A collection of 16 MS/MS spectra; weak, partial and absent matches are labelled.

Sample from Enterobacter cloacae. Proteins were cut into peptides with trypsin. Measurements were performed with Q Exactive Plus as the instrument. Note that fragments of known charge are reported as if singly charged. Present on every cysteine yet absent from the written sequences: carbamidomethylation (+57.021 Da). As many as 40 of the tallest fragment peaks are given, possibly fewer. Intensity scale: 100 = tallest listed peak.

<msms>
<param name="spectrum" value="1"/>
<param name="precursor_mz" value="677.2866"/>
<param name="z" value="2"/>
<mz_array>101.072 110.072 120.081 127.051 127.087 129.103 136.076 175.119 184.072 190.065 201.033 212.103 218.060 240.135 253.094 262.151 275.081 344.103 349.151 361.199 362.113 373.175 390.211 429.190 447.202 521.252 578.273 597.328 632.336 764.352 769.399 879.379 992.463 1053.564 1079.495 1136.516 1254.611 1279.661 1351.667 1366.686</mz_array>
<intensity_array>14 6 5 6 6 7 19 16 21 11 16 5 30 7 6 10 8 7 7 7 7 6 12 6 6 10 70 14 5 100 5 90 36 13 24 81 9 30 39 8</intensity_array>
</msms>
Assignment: GCGSLDWGMQSR
Chance of being right: 99%
Chemical formula: C54H84N18O19S2
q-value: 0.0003
Annotated peaks:
| m/z | ion |
|---|---|
| 175.12 | y1 |
| 262.15 | y2 |
| 390.21 | y3 |
| 521.25 | y4 |
| 578.27 | y5 |
| 764.35 | y6 |
| 879.38 | y7 |
| 992.46 | y8 |
| 1079.50 | y9 |
| 1136.52 | y10 |
| 218.06 | b2 |
| 275.08 | b3 |
| 362.11 | b4 |
| 344.10 | b4-H2O |
| 190.07 | a2 |
| 373.18 | int. GSLD |
| 101.07 | Imm-Q |

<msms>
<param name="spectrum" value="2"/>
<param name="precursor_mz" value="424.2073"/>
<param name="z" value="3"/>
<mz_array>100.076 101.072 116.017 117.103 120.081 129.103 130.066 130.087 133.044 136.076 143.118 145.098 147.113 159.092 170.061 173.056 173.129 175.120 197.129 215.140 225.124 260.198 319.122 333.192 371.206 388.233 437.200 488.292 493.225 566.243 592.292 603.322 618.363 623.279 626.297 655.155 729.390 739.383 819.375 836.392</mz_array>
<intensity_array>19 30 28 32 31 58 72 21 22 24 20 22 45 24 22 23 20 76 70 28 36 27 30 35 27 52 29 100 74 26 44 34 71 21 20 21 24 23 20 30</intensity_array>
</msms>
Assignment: KNYCLVCWK
Chance of being right: 99%
Chemical formula: C57H87N15O14S2
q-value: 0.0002
Annotated peaks:
| m/z | ion |
|---|---|
| 147.11 | y1 |
| 333.19 | y2 |
| 493.23 | y3 |
| 592.29 | y4 |
| 566.24 | b4 |
| 129.10 | y1-H2O |
| 130.09 | y1-NH3 |
| 133.04 | Imm-C(cam) |
| 136.08 | Imm-Y |
| 159.09 | Imm-W |

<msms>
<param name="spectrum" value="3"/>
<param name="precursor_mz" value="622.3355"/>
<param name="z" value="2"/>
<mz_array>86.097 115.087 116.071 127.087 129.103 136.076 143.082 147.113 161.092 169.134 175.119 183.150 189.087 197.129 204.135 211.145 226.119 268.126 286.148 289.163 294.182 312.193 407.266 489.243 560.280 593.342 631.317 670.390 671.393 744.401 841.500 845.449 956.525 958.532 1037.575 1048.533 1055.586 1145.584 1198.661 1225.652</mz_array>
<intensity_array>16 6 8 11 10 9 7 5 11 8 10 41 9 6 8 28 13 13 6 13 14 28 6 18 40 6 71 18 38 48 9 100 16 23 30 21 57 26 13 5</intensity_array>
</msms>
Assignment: STPLTLAAAENR
Chance of being right: 99%
Chemical formula: C52H90N16O19
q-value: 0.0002
Annotated peaks:
| m/z | ion |
|---|---|
| 175.12 | y1 |
| 289.16 | y2 |
| 489.24 | y4 |
| 560.28 | y5 |
| 631.32 | y6 |
| 744.40 | y7 |
| 845.45 | y8 |
| 958.53 | y9 |
| 1055.59 | y10 |
| 189.09 | b2 |
| 1037.58 | y10-H2O |
| 161.09 | a2 |
| 115.09 | int. AA-CO |
| 143.08 | int. AA |
| 183.15 | int. PL-CO |
| 211.15 | int. PL |
| 294.18 | int. TPL-H2O |
| 312.19 | int. TPL |
| 86.10 | Imm-L/I |

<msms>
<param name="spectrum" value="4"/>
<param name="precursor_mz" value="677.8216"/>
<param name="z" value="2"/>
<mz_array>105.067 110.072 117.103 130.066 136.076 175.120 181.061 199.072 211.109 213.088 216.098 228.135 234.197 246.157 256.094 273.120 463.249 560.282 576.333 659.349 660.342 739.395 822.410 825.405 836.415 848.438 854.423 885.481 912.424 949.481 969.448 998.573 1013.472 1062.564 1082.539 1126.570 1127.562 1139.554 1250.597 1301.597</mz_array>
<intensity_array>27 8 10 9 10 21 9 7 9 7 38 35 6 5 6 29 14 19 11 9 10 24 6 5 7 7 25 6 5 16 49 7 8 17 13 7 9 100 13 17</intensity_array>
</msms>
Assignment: SQGLDDYICKR
Chance of being right: 99%
Chemical formula: C56H91N17O20S
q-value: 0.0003
Annotated peaks:
| m/z | ion |
|---|---|
| 175.12 | y1 |
| 463.25 | y3 |
| 576.33 | y4 |
| 739.40 | y5 |
| 854.42 | y6 |
| 969.45 | y7 |
| 1082.54 | y8 |
| 1139.55 | y9 |
| 216.10 | b2 |
| 273.12 | b3 |
| 836.42 | y6-H2O |
| 1250.60 | y10-NH3 |
| 199.07 | b2-NH3 |
| 256.09 | b3-NH3 |
| 136.08 | Imm-Y |

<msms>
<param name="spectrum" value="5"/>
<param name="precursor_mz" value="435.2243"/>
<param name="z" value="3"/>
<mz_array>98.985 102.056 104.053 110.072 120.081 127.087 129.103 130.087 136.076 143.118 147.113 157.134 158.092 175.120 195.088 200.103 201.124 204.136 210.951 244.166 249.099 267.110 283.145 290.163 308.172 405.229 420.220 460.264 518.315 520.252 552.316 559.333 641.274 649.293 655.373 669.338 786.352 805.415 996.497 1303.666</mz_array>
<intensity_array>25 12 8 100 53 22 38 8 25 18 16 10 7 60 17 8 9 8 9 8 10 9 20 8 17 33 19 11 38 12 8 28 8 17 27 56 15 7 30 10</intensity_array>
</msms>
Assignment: HGIPDEHIVMR
Chance of being right: 99%
Chemical formula: C56H90N18O16S
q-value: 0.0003
Annotated peaks:
| m/z | ion |
|---|---|
| 175.12 | y1 |
| 518.32 | y4 |
| 655.37 | y5 |
| 996.50 | y8 |
| 195.09 | b2 |
| 308.17 | b3 |
| 405.23 | b4 |
| 520.25 | b5 |
| 649.29 | b6 |
| 786.35 | b7 |
| 158.09 | y1-NH3 |
| 290.16 | b3-H2O |
| 1303.67 | precursor |
| 249.10 | int. EH-H2O |
| 267.11 | int. EH |
| 102.06 | Imm-E |
| 104.05 | Imm-M |
| 110.07 | Imm-H |

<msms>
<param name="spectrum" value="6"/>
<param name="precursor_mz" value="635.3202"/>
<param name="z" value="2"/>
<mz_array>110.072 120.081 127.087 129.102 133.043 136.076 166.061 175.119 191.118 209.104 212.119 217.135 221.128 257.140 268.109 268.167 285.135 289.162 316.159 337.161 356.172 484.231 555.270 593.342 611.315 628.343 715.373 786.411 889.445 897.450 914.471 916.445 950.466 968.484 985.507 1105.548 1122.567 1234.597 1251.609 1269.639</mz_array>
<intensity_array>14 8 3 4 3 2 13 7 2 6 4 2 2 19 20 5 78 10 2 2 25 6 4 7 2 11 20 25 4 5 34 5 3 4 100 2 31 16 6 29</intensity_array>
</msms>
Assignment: FHAQASPLENR
Chance of being right: 99%
Chemical formula: C55H84N18O17
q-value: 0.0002
Annotated peaks:
| m/z | ion |
|---|---|
| 175.12 | y1 |
| 289.16 | y2 |
| 628.34 | y5 |
| 715.37 | y6 |
| 786.41 | y7 |
| 914.47 | y8 |
| 985.51 | y9 |
| 1122.57 | y10 |
| 285.14 | b2 |
| 356.17 | b3 |
| 484.23 | b4 |
| 555.27 | b5 |
| 611.32 | y5-NH3 |
| 897.45 | y8-NH3 |
| 968.48 | y9-NH3 |
| 1105.55 | y10-NH3 |
| 257.14 | a2 |
| 1269.64 | precursor |
| 209.10 | int. HA |
| 337.16 | int. HAQ |
| 110.07 | Imm-H |
| 120.08 | Imm-F |

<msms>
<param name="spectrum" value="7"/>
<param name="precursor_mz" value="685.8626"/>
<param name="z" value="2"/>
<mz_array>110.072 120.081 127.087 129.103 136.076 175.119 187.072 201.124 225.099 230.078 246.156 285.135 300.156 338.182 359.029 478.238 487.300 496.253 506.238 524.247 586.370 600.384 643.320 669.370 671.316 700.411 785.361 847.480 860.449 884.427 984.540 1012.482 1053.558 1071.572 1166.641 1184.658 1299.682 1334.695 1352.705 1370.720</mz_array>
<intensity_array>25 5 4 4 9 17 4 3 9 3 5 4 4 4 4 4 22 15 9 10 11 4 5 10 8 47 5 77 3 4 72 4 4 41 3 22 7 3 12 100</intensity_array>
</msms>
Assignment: ADLSHFNVGAIAR
Chance of being right: 99%
Chemical formula: C60H95N19O18
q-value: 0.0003
Annotated peaks:
| m/z | ion |
|---|---|
| 175.12 | y1 |
| 246.16 | y2 |
| 487.30 | y5 |
| 586.37 | y6 |
| 700.41 | y7 |
| 847.48 | y8 |
| 984.54 | y9 |
| 1071.57 | y10 |
| 1184.66 | y11 |
| 1299.68 | y12 |
| 187.07 | b2 |
| 300.16 | b3 |
| 524.25 | b5 |
| 671.32 | b6 |
| 785.36 | b7 |
| 884.43 | b8 |
| 1012.48 | b10 |
| 1053.56 | y10-H2O |
| 1166.64 | y11-H2O |
| 506.24 | b5-H2O |
| 496.25 | a5 |
| 643.32 | a6 |
| 1370.72 | precursor |
| 201.12 | int. LS |
| 225.10 | int. SH |
| 285.14 | int. HF |
| 338.18 | int. LSH |
| 110.07 | Imm-H |
| 120.08 | Imm-F |

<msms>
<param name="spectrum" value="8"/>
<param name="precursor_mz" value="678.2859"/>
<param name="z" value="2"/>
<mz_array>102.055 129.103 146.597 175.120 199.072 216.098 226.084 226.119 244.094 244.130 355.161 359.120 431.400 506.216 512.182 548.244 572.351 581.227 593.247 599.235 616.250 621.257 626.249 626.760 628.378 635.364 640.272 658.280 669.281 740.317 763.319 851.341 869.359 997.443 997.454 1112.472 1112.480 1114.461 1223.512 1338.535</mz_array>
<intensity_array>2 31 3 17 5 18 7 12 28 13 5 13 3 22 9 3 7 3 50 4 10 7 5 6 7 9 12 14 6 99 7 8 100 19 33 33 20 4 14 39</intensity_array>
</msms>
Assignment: NEDKEFSGCNR
Chance of being right: 99%
Chemical formula: C53H82N18O22S
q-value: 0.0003
Annotated peaks:
| m/z | ion |
|---|---|
| 175.12 | y1 |
| 506.22 | y4 |
| 593.25 | y5 |
| 740.32 | y6 |
| 869.36 | y7 |
| 997.45 | y8 |
| 1112.48 | y9 |
| 244.09 | b2 |
| 359.12 | b3 |
| 851.34 | y7-H2O |
| 1223.51 | y10-H2O |
| 226.08 | b2-H2O |
| 599.24 | b5-NH3 |
| 216.10 | a2 |
| 669.28 | precursor-H2O 2+ |
| 244.13 | int. DK |
| 102.06 | Imm-E |

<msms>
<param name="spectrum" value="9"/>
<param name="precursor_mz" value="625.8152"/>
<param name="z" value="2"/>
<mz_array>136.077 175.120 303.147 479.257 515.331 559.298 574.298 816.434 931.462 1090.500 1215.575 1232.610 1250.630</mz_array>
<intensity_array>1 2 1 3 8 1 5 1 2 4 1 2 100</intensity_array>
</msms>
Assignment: YRDQQGAVASR
Chance of being right: 90%
Chemical formula: C51H83N19O18
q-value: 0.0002
Annotated peaks:
| m/z | ion |
|---|---|
| 175.12 | y1 |
| 816.43 | y8 |
| 931.46 | y9 |
| 303.15 | b2-NH3 |
| 1250.63 | precursor |
| 136.08 | Imm-Y |

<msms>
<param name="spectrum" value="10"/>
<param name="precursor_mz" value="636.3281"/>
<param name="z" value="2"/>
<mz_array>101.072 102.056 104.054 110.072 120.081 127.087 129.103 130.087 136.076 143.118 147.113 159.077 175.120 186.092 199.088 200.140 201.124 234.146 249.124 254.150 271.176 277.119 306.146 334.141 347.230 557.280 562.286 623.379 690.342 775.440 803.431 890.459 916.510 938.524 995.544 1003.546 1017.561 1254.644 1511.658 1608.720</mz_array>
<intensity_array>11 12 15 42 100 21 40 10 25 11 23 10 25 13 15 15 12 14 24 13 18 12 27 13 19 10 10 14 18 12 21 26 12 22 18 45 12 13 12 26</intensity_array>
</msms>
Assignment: TIFAEGAYLMR
Chance of being right: 60%
Lower-ranked matches: EPTIASYYISK 10%
Annotated peaks (top candidate):
| m/z | ion |
|---|---|
| 175.12 | y1 |
| 562.29 | b5 |
| 690.34 | b7 |
| 102.06 | Imm-E |
| 104.05 | Imm-M |
| 120.08 | Imm-F |
| 136.08 | Imm-Y |

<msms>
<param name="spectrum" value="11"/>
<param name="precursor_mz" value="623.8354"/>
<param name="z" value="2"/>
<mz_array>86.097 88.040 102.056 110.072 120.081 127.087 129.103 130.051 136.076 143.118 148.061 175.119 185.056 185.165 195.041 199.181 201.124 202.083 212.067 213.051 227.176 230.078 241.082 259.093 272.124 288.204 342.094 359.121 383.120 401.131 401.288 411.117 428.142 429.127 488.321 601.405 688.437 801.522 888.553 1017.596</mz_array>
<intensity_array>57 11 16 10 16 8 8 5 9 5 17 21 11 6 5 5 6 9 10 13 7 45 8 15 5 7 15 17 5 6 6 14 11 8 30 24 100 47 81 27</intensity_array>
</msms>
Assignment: DNESLSLSILR
Chance of being right: 99%
Chemical formula: C52H91N15O20
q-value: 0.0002
Annotated peaks:
| m/z | ion |
|---|---|
| 175.12 | y1 |
| 288.20 | y2 |
| 401.29 | y3 |
| 488.32 | y4 |
| 601.41 | y5 |
| 688.44 | y6 |
| 801.52 | y7 |
| 888.55 | y8 |
| 1017.60 | y9 |
| 230.08 | b2 |
| 359.12 | b3 |
| 212.07 | b2-H2O |
| 213.05 | b2-NH3 |
| 342.09 | b3-NH3 |
| 428.14 | b4-H2O |
| 429.13 | b4-NH3 |
| 88.04 | a1 |
| 202.08 | a2 |
| 199.18 | int. IL-CO |
| 201.12 | int. SL |
| 227.18 | int. IL |
| 86.10 | Imm-L/I |
| 102.06 | Imm-E |

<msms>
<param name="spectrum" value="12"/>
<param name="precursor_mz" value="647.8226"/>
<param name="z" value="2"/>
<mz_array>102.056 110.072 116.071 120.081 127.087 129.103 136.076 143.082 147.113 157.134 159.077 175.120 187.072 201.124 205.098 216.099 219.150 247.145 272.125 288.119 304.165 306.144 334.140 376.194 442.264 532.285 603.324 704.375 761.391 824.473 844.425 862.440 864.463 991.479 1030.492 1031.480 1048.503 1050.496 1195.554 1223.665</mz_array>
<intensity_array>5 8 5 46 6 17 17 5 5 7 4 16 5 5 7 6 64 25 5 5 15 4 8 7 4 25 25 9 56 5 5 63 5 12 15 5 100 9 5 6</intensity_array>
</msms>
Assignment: VFGETGTAGVNSR
Chance of being right: 99%
Chemical formula: C54H87N17O20
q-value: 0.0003
Annotated peaks:
| m/z | ion |
|---|---|
| 175.12 | y1 |
| 376.19 | y3 |
| 532.29 | y5 |
| 603.32 | y6 |
| 704.38 | y7 |
| 761.39 | y8 |
| 862.44 | y9 |
| 991.48 | y10 |
| 1048.50 | y11 |
| 247.15 | b2 |
| 304.17 | b3 |
| 844.43 | y9-H2O |
| 1030.49 | y11-H2O |
| 1031.48 | y11-NH3 |
| 219.15 | a2 |
| 159.08 | int. TG |
| 187.07 | int. GE |
| 205.10 | int. FG |
| 288.12 | int. GET |
| 334.14 | int. FGE |
| 102.06 | Imm-E |
| 120.08 | Imm-F |

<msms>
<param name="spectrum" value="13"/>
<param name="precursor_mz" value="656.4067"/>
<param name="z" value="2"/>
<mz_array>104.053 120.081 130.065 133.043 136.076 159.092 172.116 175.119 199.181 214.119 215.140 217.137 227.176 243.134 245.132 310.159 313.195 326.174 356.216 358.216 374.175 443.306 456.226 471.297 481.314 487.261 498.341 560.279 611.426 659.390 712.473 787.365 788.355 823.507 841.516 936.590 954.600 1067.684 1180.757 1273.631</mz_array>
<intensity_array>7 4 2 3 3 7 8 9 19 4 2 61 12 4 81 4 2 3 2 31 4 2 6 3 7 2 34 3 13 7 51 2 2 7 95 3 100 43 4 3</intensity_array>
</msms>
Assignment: MLIIETLPLLR
Chance of being right: 99%
Chemical formula: C61H110N14O15S
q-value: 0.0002
Annotated peaks:
| m/z | ion |
|---|---|
| 175.12 | y1 |
| 498.34 | y4 |
| 611.43 | y5 |
| 712.47 | y6 |
| 841.52 | y7 |
| 954.60 | y8 |
| 1067.68 | y9 |
| 1180.76 | y10 |
| 245.13 | b2 |
| 358.22 | b3 |
| 471.30 | b4 |
| 481.31 | y4-NH3 |
| 823.51 | y7-H2O |
| 936.59 | y8-H2O |
| 217.14 | a2 |
| 443.31 | a4 |
| 199.18 | int. LI-CO |
| 215.14 | int. TL |
| 227.18 | int. LI |
| 243.13 | int. IE |
| 356.22 | int. IIE |
| 104.05 | Imm-M |

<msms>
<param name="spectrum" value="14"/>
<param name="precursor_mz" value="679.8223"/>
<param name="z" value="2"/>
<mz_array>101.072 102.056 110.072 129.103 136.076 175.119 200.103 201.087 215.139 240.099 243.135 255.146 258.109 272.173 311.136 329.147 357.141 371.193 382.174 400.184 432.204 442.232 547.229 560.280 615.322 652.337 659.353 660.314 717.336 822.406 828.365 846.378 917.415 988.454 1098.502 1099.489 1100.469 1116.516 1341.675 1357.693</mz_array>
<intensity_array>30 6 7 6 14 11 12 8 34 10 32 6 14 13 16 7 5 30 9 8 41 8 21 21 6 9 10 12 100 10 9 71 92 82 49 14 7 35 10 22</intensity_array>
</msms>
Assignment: IEQAAEGLDCPR
Chance of being right: 99%
Chemical formula: C55H91N17O21S
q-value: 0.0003
Annotated peaks:
| m/z | ion |
|---|---|
| 175.12 | y1 |
| 272.17 | y2 |
| 432.20 | y3 |
| 547.23 | y4 |
| 660.31 | y5 |
| 717.34 | y6 |
| 846.38 | y7 |
| 917.42 | y8 |
| 988.45 | y9 |
| 1116.52 | y10 |
| 243.14 | b2 |
| 371.19 | b3 |
| 442.23 | b4 |
| 255.15 | y2-NH3 |
| 828.37 | y7-H2O |
| 1098.50 | y10-H2O |
| 1099.49 | y10-NH3 |
| 215.14 | a2 |
| 200.10 | int. QA |
| 201.09 | int. AE |
| 240.10 | int. EQ-H2O |
| 258.11 | int. EQ |
| 311.14 | int. EQA-H2O |
| 329.15 | int. EQA |
| 400.18 | int. EQAA |
| 101.07 | Imm-Q |
| 102.06 | Imm-E |

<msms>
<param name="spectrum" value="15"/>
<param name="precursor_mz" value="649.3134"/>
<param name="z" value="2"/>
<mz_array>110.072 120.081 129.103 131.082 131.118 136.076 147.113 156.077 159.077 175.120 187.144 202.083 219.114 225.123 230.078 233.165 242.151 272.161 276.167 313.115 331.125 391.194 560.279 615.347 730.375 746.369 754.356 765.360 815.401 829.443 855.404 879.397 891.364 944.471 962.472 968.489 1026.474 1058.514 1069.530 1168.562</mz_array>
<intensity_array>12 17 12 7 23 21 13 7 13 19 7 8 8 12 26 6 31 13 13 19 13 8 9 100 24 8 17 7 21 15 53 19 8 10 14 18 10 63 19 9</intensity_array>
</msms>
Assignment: SALFNQM[Oxidation]VSER
Chance of being right: 99%
Chemical formula: C54H88N16O19S
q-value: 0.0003
Annotated peaks:
| m/z | ion |
|---|---|
| 175.12 | y1 |
| 391.19 | y3 |
| 765.36 | y6 |
| 879.40 | y7 |
| 1026.47 | y8 |
| 159.08 | b2 |
| 272.16 | b3 |
| 815.40 | y7-CH4SO |
| 962.47 | y8-CH4SO |
| 131.08 | a2 |
| 120.08 | Imm-F |

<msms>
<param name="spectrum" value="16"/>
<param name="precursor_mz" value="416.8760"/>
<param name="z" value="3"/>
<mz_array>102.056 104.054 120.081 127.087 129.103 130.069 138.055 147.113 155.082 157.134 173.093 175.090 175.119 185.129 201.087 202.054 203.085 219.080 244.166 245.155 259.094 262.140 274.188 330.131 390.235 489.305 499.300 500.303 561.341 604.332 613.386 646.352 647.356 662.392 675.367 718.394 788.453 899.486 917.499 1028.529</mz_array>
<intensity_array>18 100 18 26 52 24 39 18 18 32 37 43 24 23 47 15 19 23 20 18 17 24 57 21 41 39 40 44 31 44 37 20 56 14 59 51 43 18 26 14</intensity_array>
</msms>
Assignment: MAEELADVKDK
Chance of being right: 99%
Chemical formula: C52H89N13O20S
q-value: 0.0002
Annotated peaks:
| m/z | ion |
|---|---|
| 147.11 | y1 |
| 262.14 | y2 |
| 390.24 | y3 |
| 489.31 | y4 |
| 245.16 | y4 2+ |
| 604.33 | y5 |
| 675.37 | y6 |
| 788.45 | y7 |
| 917.50 | y8 |
| 203.09 | b2 |
| 129.10 | y1-H2O |
| 899.49 | y8-H2O |
| 1028.53 | y9-H2O |
| 175.09 | a2 |
| 330.13 | int. AEE |
| 102.06 | Imm-E |
| 104.05 | Imm-M |